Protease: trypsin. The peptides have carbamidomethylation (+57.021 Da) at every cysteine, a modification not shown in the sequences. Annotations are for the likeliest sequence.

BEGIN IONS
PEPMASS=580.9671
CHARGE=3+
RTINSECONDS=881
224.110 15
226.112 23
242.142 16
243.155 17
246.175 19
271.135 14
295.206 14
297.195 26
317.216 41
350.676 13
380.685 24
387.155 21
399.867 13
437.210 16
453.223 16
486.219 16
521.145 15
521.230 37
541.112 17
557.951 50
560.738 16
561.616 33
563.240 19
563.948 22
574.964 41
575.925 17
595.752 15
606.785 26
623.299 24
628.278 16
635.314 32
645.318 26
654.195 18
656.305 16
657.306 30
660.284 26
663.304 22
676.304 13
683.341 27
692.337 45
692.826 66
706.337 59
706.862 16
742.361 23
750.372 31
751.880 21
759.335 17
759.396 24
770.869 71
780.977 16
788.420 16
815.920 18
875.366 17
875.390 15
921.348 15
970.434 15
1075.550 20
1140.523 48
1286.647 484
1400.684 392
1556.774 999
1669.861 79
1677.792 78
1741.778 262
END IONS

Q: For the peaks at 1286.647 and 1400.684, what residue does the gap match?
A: Measured gap 114.037 versus residue mass 114.043: a match to asparagine (N).

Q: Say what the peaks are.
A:
y14 1556.77
y11 1286.65
y12 1400.68
y15 1669.86
y12-17^2 692.34
y3 317.22
p-18^3 574.96
y11-17^2 635.31
y13^2 750.37
y9 1075.55

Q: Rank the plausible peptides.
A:
  AIGVNPNCKNQEVAVK: confident